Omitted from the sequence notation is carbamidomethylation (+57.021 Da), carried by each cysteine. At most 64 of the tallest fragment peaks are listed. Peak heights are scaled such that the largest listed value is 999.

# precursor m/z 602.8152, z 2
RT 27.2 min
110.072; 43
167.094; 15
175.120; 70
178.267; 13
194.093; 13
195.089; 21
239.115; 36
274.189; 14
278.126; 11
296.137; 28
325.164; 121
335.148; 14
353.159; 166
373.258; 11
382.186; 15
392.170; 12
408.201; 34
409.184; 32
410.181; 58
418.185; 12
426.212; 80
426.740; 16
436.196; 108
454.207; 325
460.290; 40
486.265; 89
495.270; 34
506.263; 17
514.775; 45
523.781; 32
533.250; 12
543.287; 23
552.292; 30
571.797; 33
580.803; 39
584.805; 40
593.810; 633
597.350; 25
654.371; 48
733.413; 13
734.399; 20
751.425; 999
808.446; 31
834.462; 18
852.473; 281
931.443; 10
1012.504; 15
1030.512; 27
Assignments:
175.12	y1 +R
274.19	y2 +V
373.26	y3 +V
460.29	y4 +S
597.35	y5 +H
654.37	y6 +G
751.43	y7 +P
852.47	y8 +T
426.74	y8++
495.27	y9++ +H
523.78	y10++ +G
552.29	y11++ +G
353.16	b4
454.21	b5 +T
931.44	b10
1030.51	b11 +V
733.41	y7-H2O
734.40	y7-NH3
834.46	y8-H2O
486.27	y9-H2O++
514.78	y10-H2O++
543.29	y11-H2O++
335.15	b4-H2O
436.20	b5-H2O
533.25	b6-H2O
1012.50	b11-H2O
325.16	a4
426.21	a5
593.81	precursor-H2O++
167.09	int GH-CO
195.09	int GH
239.12	int HT
278.13	int GHT-H2O
296.14	int GHT
110.07	H immonium
Sequence: TGGHTPGHSVVR
Chance of being right: 99%
Error: +4.1 ppm; Intensity explained: 91%; Source protein: Beta-lactamase family protein (RHE_CH00572, Q2KCP6); Protein positions: 218-229; Observed mass: 1203.616 Da

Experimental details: The sample comes from Rhizobium etli CFN 42. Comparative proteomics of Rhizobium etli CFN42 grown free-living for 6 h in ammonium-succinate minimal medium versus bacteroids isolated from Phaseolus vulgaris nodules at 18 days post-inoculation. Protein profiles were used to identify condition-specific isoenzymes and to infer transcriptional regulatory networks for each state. Recorded for this sample: strain: CFN42; material: bacteroids from root nodules; setting: symbiosis with Phaseolus vulgaris; time: 18 days post-inoculation. Digestion enzyme: trypsin. MS2 spectra: HCD, acquired on LTQ.